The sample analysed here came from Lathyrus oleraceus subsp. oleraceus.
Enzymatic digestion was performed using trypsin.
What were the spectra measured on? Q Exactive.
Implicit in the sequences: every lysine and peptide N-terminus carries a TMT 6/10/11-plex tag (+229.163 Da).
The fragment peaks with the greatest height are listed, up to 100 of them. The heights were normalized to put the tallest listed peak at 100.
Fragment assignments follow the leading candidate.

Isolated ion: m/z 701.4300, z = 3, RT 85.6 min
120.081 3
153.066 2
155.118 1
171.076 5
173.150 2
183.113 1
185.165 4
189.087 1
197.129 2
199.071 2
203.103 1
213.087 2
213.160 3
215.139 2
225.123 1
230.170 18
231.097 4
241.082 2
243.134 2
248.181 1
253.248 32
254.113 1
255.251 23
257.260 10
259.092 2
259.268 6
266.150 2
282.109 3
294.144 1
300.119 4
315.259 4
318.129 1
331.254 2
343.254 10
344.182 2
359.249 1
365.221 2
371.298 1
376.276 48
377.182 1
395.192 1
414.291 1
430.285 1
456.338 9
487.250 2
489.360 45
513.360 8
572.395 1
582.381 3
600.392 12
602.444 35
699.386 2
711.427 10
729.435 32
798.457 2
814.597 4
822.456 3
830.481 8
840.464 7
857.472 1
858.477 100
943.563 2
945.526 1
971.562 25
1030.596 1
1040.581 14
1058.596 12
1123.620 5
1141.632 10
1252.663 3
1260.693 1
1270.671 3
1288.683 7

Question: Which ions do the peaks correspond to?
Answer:
376.276	y1+
489.360	y2+
602.444	y3+
814.597	y5+
343.254	b1+
456.338	b2+
513.360	b3+
600.392	b4+
729.435	b5+
858.477	b6+
971.562	b7+
1058.596	b8+
1288.683	b10+
359.249	y1-NH3+
582.381	b4-H2O+
711.427	b5-H2O+
840.464	b6-H2O+
1040.581	b8-H2O+
1141.632	b9-H2O+
1270.671	b10-H2O+
315.259	a1+
572.395	a4+
830.481	a6+
943.563	a7+
1030.596	a8+
1260.693	a10+
171.076	int(ST-H2O)
185.165	int(LV-CO)
189.087	int(ST)
203.103	int(TE-CO)
213.087	int(TE-H2O)
213.160	int(LV)
215.139	int(EL-CO)
225.123	int(EL-H2O)
231.097	int(TE)
241.082	int(EE-H2O)
243.134	int(EL)
259.092	int(EE)
300.119	int(STE-H2O)
318.129	int(STE)
344.182	int(TEL)
230.170	cleaved tag

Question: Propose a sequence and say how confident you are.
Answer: LLGSEELSTELVILK [99%]

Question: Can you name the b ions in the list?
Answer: b1, b2, b3, b4, b5, b6, b7, b8 and b10.

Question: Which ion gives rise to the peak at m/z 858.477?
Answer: Ion: b6+. m/z: 858.477. Corresponds to the first 6 residues (LLGSEE), charge 1+.

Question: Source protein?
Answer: Protein transport protein Sec31B (KIW84_075147, A0A9D4ZXQ5, Pisum sativum), residues 756 to 770; it is shared, with other genes numbering 1.

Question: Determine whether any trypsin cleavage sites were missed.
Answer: Missed sites: 0.